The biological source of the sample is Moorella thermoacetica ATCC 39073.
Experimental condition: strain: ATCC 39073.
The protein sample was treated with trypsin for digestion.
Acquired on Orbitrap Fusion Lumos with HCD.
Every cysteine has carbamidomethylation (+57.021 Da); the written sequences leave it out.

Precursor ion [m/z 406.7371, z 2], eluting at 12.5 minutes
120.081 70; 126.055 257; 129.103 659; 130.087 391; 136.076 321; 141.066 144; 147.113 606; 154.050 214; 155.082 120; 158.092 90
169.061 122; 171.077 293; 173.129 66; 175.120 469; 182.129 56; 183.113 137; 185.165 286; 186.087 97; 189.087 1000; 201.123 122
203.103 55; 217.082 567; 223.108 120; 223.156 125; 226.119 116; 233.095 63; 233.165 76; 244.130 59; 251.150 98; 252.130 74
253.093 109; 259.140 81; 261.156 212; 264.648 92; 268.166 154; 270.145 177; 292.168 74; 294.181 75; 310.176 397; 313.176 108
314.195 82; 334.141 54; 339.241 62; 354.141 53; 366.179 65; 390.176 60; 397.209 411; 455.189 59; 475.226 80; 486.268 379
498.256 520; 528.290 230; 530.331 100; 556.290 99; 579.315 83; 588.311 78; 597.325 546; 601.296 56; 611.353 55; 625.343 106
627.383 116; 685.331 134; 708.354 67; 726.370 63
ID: ANPGLVNK
Confidence: 95%
PTMs: none
Monoisotopic mass: 811.4552 Da
Error: +5.5 ppm
Share of listed intensity explained: 21%
Bond coverage: 4 of 7
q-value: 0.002
Peak labels:
- y1, 147.113
- y2, 261.156
- y5, 530.331
- y6, 627.383
- y6 2+, 314.195
- b2, 186.087
- y1-H2O, 129.103
- y1-NH3, 130.087
- y2-NH3, 244.130
- b2-NH3, 169.061
- a2, 158.092
Likely interfering peptide: SEVTSYK/2 at m/z 407.20, with b2 217.082, y2 310.176, y3 397.209, y4 498.256, y5 597.325, y6 726.370